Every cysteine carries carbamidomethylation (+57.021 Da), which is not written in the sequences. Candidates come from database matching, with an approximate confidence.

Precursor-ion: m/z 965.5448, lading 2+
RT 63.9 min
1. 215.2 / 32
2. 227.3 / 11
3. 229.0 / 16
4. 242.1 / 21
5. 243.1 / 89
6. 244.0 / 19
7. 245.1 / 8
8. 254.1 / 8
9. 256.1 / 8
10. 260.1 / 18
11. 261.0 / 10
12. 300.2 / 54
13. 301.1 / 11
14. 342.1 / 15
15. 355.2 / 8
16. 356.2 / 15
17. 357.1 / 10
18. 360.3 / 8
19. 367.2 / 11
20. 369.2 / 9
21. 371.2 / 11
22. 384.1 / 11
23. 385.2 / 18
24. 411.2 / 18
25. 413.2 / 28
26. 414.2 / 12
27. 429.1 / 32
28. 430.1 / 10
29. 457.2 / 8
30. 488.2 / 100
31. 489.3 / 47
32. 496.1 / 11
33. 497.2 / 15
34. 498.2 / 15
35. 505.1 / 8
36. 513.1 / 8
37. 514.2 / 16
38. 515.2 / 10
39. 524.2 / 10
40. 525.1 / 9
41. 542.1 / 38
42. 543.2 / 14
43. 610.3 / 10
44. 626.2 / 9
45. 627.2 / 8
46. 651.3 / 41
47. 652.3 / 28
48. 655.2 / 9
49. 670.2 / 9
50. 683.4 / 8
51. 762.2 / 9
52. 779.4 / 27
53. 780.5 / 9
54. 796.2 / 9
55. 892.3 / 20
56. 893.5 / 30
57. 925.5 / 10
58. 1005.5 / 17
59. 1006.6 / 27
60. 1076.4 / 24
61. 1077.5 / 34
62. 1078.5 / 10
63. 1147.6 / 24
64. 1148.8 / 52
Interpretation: IELGEIQAALLQYPMIK
Match probability: 99%
Calculated monoisotopic mass: 1929.0645 Da
Precursor error: +5.5 ppm
Cleavages seen: 13 of 16
Protein: Plipastatin synthase subunit B (ppsB, P39846)
Observed mass: 1929.075 Da
Peak labels: a2 = 215.2; y2-H2O = 242.1; b2 = 243.1; y2 = 260.1; b3 = 356.2; a4 = 385.2; b4 = 413.2; y4 = 488.2; a5 = 514.2; b5-H2O = 524.2; b5 = 542.1; b5 isotope = 543.2; y5 = 651.3; b6 = 655.2; y6-NH3 = 762.2; y6 = 779.4; y6 isotope = 780.5; y7 = 892.3; b9 = 925.5; y8 = 1005.5; y9 = 1076.4; y10 = 1147.6

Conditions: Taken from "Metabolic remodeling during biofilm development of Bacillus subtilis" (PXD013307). Source organism: Bacillus subtilis subsp. subtilis NCIB 3610 = ATCC 6051 = DSM 10. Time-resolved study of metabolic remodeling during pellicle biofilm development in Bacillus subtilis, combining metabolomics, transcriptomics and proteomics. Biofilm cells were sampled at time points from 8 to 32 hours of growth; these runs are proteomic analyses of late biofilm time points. Conditions of this sample: strain: NCIB 3610; material: pellicle biofilm cells; time: 28 h. The sample was digested using trypsin. Acquired with HCD fragmentation. Fragments were measured at unit resolution, so match them within 0.5 m/z.